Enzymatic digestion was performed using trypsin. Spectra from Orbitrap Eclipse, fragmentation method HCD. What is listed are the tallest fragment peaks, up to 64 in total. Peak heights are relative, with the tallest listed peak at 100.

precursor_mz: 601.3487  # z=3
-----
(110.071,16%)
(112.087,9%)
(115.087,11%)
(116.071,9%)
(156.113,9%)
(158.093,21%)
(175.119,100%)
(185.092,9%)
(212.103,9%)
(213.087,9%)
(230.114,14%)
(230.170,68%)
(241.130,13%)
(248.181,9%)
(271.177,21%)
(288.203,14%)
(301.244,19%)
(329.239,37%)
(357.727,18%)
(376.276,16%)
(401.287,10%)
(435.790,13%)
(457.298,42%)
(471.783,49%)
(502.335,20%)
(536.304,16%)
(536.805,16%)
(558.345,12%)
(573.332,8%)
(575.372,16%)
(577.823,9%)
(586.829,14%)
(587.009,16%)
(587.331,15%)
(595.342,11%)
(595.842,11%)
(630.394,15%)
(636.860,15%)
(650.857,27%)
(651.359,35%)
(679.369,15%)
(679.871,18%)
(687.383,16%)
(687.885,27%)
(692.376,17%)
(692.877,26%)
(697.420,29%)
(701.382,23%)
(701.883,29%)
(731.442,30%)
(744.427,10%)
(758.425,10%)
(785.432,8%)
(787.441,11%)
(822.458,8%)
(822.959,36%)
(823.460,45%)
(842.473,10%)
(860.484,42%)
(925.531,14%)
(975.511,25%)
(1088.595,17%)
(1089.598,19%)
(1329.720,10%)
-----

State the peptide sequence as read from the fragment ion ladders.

Taking the precursor at m/z 601.3487 with its charge of 3+, we get a neutral mass of 1801.024 Da.

y-ion series, C-terminus onward, starting at 19.018 (water plus a proton):
y1 175.119: +156.101 = R
y2 288.203: +113.084 = L/I
y3 401.287: +113.084 = L/I
y4 502.335: +101.048 = T
y5 630.394: +128.059 = Q
y6 731.442: +101.048 = T
y7 860.484: +129.042 = E
y8 975.511: +115.027 = D
y9 1088.595: +113.084 = L/I
From the last y ion to the whole peptide (MH+): 713.44 = residues not identified by this step

The b series is read from the N-terminus and starts from a proton (1.007):
b1 329.239: +328.232 = V with the terminal +229.16
b2 457.298: +128.059 = Q
b3 558.345: +101.047 = T

From b 558.345, y 1088.595 and the neutral mass: 156.10 = R

Peptide: (tmt)-VQTRLDETQTLLR | calculated mass: 1801.026 Da. The ladders do not distinguish L from I.

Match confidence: very strong
Ion assignments: 175.119 y_1, 288.203 y_2, 401.287 y_3, 502.335 y_4, 630.394 y_5, 731.442 y_6, 860.484 y_7, 975.511 y_8, 1088.595 y_9, 329.239 b_1, 457.298 b_2, 558.345 b_3, 357.727 b_4(2+), 471.783 b_6(2+), 536.304 b_7(2+), 586.829 b_8(2+), 650.857 b_9(2+), 701.382 b_10(2+), 158.093 y_1-17, 271.177 y_2-17, 842.473 y_7-18, 697.420 b_4-17, 925.531 b_6-17, 577.823 b_8-18(2+), 692.376 b_10-18(2+), 301.244 a_1, 595.342 prec-18(3+), 212.103 int QT-18, 230.114 int QT, 112.087 immonium R-17, 230.170 intact tag, 536.805 b_7(2+)+i, 587.331 b_8(2+)+i, 651.359 b_9(2+)+i, 692.877 b_10-18(2+)+i, 701.883 b_10(2+)+i, 1089.598 y_9+i